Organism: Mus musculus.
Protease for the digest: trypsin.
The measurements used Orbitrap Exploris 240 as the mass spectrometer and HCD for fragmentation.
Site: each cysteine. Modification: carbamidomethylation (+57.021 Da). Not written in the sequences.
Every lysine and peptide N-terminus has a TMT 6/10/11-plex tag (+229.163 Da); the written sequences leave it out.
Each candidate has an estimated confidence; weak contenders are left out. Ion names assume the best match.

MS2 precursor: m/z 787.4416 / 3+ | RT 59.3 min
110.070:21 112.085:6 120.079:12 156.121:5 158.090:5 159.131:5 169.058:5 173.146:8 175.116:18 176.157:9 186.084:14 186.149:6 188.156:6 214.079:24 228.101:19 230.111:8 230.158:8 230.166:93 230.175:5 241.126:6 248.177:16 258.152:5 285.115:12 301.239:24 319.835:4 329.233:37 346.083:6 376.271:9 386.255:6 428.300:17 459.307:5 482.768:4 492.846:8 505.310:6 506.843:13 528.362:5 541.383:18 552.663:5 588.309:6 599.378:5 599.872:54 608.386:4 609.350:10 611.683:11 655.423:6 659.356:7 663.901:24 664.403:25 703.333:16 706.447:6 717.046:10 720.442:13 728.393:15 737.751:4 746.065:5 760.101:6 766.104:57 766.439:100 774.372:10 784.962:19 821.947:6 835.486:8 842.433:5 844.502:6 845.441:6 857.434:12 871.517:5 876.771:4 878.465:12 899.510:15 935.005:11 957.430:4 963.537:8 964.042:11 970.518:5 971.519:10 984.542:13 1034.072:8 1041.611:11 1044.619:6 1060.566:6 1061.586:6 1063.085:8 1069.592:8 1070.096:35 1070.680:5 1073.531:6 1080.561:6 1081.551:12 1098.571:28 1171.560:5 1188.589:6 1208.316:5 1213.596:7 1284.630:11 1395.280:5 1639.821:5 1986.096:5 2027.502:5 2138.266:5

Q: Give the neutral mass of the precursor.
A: 2359.303 Da, the result of (m/z minus 1.00728) times 3.

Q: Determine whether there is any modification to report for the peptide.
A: Yes, as follows: oxidation on M15.

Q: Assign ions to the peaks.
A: 766.439 (precursor-CH4SO(3+) isotope), 230.166 (intact tag), 766.104 (precursor-CH4SO(3+)), 599.872 (b7(2+)), 329.233 (b1), 1098.571 (y9-CH4SO), 664.403 (b8(2+) isotope), 301.239 (a1), 663.901 (b8(2+)), 784.962 (b10(2+)), 175.116 (y1), 541.383 (b3), 428.300 (b2), 899.510 (b12(2+)), 728.393 (y6-CH4SO), 720.442 (b9(2+)), 506.843 (b5(2+)), 857.434 (y7-CH4SO), 964.042 (b13(2+) isotope), 1284.630 (y11-CH4SO), 835.486 (b11(2+)), 963.537 (b13(2+)), 1213.596 (y10-CH4SO), 112.085 (immonium R-NH3), 655.423 (b4), 970.518 (y8-CH4SO), 158.090 (y1-NH3), 258.152 (y2-CH4SO)

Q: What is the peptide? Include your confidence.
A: {"VVLNKADQIETQQLM(ox)R": 0.99}

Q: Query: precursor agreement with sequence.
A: Calculated m/z 787.4506 implies an error of -11.4 ppm.

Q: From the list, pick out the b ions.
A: b1, b2, b3, b4, b5, b7, b8, b9, b10, b11, b12 and b13.